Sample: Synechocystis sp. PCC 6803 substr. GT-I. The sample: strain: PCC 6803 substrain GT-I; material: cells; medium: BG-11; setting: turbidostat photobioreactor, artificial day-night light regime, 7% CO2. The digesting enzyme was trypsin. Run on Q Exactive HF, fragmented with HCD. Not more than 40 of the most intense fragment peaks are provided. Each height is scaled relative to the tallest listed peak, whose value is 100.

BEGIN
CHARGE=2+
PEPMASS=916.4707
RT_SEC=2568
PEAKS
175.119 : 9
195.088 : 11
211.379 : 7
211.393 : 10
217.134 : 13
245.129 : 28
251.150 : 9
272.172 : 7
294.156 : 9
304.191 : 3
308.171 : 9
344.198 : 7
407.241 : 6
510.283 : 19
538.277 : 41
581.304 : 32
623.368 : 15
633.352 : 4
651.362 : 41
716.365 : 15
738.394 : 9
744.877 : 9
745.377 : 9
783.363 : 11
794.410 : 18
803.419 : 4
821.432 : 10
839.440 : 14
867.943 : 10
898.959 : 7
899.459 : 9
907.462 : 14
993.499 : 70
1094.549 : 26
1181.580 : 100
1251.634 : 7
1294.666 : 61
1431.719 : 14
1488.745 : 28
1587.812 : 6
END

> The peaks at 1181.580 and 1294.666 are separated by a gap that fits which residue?
A difference of 113.086 is observed; it matches leucine or isoleucine (L/I), residue mass 113.084.

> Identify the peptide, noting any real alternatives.
PFVGHLSTPISDSAFTR
Probability: 99%
Alternative assignments: none found

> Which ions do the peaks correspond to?
ion	m/z
y1	175.119
y5	581.304
y7	783.363
y9	993.499
y10	1094.549
y11	1181.580
y12	1294.666
y13	1431.719
y13^2	716.365
y14	1488.745
y14^2	744.877
y15	1587.812
y15^2	794.410
y16^2	867.943
b2	245.129
b3	344.198
b5	538.277
b6	651.362
b7	738.394
b8	839.440
b12	1251.634
b6-H2O	633.352
b8-H2O	821.432
a2	217.134
a5	510.283
a6	623.368
p-H2O^2	907.462
internal-GH	195.088
internal-HL	251.150
internal-VGH	294.156
internal-GHL	308.171
internal-VGHL	407.241
y14^2+i	745.377

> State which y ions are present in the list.
y1, y5, y7, y9, y10, y11, y12, y13, y14, y15 and y16.

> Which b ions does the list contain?
b2, b3, b5, b6, b7, b8 and b12.

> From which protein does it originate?
Photosystem I reaction center subunit XI (psaL, P37277), residues 15 to 31.